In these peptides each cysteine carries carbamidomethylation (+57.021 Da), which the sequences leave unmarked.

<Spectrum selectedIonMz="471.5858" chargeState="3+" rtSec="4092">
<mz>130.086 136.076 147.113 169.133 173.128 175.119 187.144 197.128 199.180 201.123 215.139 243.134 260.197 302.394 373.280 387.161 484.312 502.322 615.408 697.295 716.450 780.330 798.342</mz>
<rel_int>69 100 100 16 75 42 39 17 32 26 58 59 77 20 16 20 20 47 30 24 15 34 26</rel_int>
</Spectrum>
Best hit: N[+0.9840]N[+0.9840]RFYTIEILK
Reliability: 98%
Modified residues: deamidation on N1 and deamidation on N2; Formula: C65H101N15O20; Precursor error: +0.6 ppm; Matched intensity: 78%; Cleavages seen: 7 of 10; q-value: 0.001; From protein: Prolactin-inducible protein (PIP, P12273); Organism: Homo sapiens
Assignments:
m/z 130.09: y1-NH3+
m/z 136.08: immonium Y
m/z 147.11: y1+
m/z 187.14: y3++
m/z 197.13: TI-H2O internal
m/z 215.14: TI internal
m/z 243.13: IE internal
m/z 260.20: y2+
m/z 373.28: y3+
m/z 387.16: b3+
m/z 484.31: y4-H2O+
m/z 502.32: y4+
m/z 615.41: y5+
m/z 697.30: b5+
m/z 716.45: y6+
m/z 780.33: b6-H2O+
m/z 798.34: b6+

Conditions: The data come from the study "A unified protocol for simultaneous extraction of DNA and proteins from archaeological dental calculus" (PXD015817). The sample was taken from Homo sapiens. Conditions of this sample: material: archaeological dental calculus. Protein digestion was performed with trypsin. Which instrument? Q Exactive.